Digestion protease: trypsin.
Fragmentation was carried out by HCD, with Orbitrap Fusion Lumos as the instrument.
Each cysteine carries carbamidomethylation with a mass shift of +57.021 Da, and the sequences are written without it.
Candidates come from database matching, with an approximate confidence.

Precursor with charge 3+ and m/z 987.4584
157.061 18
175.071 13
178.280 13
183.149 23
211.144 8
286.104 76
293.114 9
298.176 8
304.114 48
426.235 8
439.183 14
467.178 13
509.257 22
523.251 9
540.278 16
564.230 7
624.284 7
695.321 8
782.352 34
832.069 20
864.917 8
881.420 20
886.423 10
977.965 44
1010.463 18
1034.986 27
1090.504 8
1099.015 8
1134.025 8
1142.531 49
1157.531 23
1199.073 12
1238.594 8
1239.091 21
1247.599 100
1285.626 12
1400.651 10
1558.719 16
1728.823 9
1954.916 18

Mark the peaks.
509.257 [y5] | 624.284 [y6 +D] | 695.321 [y7 +A] | 782.352 [y8 +S] | 881.420 [y9 +V] | 1010.463 [y10 +E] | 1157.531 [y11 +F] | 1285.626 [y12 +K] | 1400.651 [y13 +D] | 1558.719 [y15 +SA] | 1728.823 [y17 +GL] | 864.917 [y17^2] | 1954.916 [y19 +PE] | 977.965 [y19^2] | 1034.986 [y20^2 +N] | 1099.015 [y21^2 +Q] | 1142.531 [y22^2 +S] | 1199.073 [y23^2 +I] | 1247.599 [y24^2 +P] | 886.423 [y25^3 +Y] | 175.071 [b2 +SS] | 304.114 [b3 +E] | 467.178 [b4 +Y] | 564.230 [b5 +P] | 1090.504 [y21-NH3^2] | 1134.025 [y22-NH3^2] | 1238.594 [y24-H2O^2] | 1239.091 [y24-NH3^2] | 157.061 [b2-H2O] | 286.104 [b3-H2O] | 439.183 [a4] | 183.149 [int PI-CO] | 211.144 [int PI] | 293.114 [int EY] | 298.176 [int PIS] | 426.235 [int PISQ] | 540.278 [int PISQN]

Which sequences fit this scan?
{"SSEYPISQNPEGLSADKFEVSADSSTSK": "very high"}